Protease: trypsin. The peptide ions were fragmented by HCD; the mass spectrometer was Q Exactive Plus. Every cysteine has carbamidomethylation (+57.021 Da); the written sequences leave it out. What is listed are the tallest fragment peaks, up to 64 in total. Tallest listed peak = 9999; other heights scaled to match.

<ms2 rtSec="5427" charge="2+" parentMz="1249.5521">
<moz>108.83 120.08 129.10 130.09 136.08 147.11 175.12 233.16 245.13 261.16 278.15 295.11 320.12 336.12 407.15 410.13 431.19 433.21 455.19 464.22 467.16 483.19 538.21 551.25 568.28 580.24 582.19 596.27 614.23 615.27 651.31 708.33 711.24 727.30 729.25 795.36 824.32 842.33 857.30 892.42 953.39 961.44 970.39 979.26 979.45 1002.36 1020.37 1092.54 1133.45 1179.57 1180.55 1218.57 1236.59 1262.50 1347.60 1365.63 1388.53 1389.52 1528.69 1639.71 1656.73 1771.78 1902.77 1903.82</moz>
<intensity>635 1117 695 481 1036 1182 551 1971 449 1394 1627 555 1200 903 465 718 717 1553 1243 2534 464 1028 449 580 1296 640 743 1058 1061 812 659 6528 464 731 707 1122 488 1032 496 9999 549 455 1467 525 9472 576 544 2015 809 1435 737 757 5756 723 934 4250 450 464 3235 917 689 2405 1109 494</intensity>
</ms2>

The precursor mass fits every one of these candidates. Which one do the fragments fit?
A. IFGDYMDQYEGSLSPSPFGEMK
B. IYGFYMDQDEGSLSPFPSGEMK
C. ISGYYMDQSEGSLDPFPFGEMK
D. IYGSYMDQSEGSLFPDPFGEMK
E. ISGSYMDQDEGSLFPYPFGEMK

Option A. Counting the matched b and y ions gives 21 for A, 13 for B, 5 for C, 5 for D and 4 for E.

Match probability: 99%
Fragment assignments: 892.42 -> y(8); 979.45 -> y(9); 708.33 -> y(6); 1236.59 -> y(12); 1365.63 -> y(13); 1528.69 -> y(14); 464.22 -> y(4); 1771.78 -> y(16); 1092.54 -> y(10); 233.16 -> a(2); 278.15 -> y(2); 433.21 -> b(4); 970.39 -> b(8); 1179.57 -> y(11); 261.16 -> b(2); 568.28 -> a(5); 320.12 -> internal FGD; 147.11 -> y(1); 795.36 -> y(7); 120.08 -> imm F; 596.27 -> b(5); 136.08 -> imm Y; 842.33 -> b(7); 483.19 -> internal FGDY; 336.12 -> internal GDY; 615.27 -> internal PSPFGE; 1133.45 -> b(9); 1218.57 -> y(12)-H2O; 727.30 -> b(6); 1262.50 -> b(10); 410.13 -> internal DYM; 431.19 -> internal PFGE; 129.10 -> y(1)-H2O; 295.11 -> internal YM; 824.32 -> b(7)-H2O; 130.09 -> y(1)-NH3; 467.16 -> internal GDYM; 1389.52 -> b(12)-NH3; 961.44 -> y(9)-H2O; 1388.53 -> b(12)-H2O; 245.13 -> internal PF